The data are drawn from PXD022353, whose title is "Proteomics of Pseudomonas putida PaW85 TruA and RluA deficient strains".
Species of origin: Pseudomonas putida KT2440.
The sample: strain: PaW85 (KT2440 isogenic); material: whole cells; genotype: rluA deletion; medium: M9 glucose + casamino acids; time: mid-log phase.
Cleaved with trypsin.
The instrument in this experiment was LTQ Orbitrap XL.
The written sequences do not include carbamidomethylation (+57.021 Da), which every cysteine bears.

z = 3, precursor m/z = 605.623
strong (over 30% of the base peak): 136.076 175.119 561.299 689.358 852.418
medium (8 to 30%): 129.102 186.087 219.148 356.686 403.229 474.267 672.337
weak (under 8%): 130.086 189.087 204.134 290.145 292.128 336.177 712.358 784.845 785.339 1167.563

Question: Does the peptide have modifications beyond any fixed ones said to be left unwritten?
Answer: The answer is no.

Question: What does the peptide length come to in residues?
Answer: Residues: 16.

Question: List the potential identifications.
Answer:
1) ANSDFIDSLYQSALDR (0.99)

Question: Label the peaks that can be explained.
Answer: 136.076 imm Y, 175.119 y1, 186.087 b2, 290.145 y2, 292.128 internal YQ, 336.177 y6-H2O++, 403.229 y3, 474.267 y4, 561.299 y5, 672.337 y6-NH3, 689.358 y6, 852.418 y7, 1167.563 y10

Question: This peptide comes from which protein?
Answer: DUF4214 domain-containing protein (PP_1794, Q88LY2), residues 418 to 433.

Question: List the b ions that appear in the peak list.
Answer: b2.